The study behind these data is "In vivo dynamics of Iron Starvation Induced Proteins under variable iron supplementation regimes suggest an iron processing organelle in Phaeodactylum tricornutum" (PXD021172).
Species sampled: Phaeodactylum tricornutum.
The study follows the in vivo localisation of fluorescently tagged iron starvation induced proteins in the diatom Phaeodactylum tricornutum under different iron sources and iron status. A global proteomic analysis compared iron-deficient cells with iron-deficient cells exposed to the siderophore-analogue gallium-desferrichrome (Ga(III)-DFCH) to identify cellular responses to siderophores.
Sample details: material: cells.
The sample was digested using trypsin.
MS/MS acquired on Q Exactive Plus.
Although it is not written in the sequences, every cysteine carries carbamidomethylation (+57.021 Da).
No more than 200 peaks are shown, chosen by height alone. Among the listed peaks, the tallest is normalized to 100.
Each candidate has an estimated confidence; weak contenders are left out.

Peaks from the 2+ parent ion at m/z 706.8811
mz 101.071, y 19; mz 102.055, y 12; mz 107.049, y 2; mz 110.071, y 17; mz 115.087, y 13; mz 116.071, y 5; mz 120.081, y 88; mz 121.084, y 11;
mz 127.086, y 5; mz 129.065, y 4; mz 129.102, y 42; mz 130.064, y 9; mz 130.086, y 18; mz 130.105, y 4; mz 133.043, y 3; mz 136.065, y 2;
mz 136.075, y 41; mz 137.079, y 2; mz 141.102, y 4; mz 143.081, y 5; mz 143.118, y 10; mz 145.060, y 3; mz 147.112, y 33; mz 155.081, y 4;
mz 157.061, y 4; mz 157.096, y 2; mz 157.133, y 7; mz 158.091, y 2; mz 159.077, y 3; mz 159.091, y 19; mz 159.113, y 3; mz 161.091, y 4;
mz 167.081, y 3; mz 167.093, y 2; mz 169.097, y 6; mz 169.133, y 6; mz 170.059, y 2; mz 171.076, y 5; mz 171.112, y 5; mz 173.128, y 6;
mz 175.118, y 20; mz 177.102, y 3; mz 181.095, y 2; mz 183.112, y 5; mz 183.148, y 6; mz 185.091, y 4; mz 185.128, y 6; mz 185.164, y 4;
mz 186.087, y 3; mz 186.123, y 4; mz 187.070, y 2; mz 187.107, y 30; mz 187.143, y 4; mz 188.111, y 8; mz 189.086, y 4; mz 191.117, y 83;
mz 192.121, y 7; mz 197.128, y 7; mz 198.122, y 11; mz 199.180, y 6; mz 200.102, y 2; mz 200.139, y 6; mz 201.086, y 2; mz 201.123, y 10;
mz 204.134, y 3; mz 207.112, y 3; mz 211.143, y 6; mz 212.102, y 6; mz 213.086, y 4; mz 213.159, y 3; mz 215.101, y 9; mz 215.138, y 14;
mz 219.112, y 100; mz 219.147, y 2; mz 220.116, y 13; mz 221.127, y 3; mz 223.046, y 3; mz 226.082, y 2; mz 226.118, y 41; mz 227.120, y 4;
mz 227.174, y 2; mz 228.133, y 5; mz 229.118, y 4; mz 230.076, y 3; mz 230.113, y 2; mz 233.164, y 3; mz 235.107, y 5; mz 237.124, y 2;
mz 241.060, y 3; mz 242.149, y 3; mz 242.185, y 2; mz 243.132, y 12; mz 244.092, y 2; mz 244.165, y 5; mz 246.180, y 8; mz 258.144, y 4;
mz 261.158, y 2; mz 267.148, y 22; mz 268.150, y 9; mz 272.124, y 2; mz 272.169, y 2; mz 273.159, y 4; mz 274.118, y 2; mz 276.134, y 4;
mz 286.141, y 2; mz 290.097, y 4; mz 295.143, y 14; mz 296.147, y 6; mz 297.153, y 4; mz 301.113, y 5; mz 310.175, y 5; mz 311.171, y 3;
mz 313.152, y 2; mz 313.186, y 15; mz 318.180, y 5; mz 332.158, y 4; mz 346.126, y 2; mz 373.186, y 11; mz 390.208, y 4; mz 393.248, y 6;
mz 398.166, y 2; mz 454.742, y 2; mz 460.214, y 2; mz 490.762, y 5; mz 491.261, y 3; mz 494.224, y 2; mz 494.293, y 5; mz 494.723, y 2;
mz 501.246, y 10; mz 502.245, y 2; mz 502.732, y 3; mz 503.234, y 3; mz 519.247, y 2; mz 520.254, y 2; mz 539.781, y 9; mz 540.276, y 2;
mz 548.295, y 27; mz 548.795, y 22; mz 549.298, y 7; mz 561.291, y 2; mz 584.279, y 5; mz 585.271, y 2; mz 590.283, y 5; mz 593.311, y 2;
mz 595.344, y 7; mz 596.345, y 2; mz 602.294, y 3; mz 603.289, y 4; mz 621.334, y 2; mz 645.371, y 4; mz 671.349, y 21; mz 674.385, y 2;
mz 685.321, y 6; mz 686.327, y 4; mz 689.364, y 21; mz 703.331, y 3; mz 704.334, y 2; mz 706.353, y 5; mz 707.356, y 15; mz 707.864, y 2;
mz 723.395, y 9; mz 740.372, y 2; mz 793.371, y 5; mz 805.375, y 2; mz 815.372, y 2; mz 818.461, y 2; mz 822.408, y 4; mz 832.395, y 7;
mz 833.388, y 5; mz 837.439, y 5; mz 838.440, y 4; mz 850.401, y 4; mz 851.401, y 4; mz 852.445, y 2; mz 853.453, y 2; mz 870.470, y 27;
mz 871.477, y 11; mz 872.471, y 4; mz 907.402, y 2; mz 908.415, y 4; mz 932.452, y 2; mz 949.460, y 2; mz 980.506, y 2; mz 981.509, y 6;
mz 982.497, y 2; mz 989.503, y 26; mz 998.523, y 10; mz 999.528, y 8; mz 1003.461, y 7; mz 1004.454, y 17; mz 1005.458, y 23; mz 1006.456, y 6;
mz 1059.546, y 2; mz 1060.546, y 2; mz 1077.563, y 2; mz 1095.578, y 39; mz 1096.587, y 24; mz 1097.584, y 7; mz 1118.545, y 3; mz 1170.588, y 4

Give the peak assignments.
147.112 (y1); 246.180 (y2); 393.248 (y3); 494.293 (y4); 595.344 (y5); 723.395 (y6); 870.470 (y7); 998.523 (y8); 1095.578 (y9); 548.295 (y9++); 219.112 (b2); 318.180 (b3); 129.102 (y1-H2O); 130.086 (y1-NH3); 981.509 (y8-NH3); 490.762 (y8-H2O++); 1077.563 (y9-H2O); 539.781 (y9-NH3++); 191.117 (a2); 373.186 (internal-PQF); 501.246 (internal-PQFQ); 602.294 (internal-PQFQT); 101.071 (immonium Q); 120.081 (immonium F); 121.084 (immonium F isotope); 130.105 (y1-H2O isotope); 192.121 (a2 isotope); 220.116 (b2 isotope); 491.261 (y8-H2O++ isotope); 502.245 (internal-PQFQ isotope); 548.795 (y9++ isotope); 549.298 (y9++ 2nd isotope); 596.345 (y5 isotope); 871.477 (y7 isotope); 999.528 (y8 isotope); 1096.587 (y9 isotope); 1097.584 (y9 2nd isotope)

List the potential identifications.
- AFVPQFQTTFVK (very high)
Likely also present: FFIPNSWETNR (2+, m/z 705.84): 175.118 (y1); 295.143 (b2); 390.208 (y3); 519.247 (y4); 706.353 (b6); 1003.461 (y8)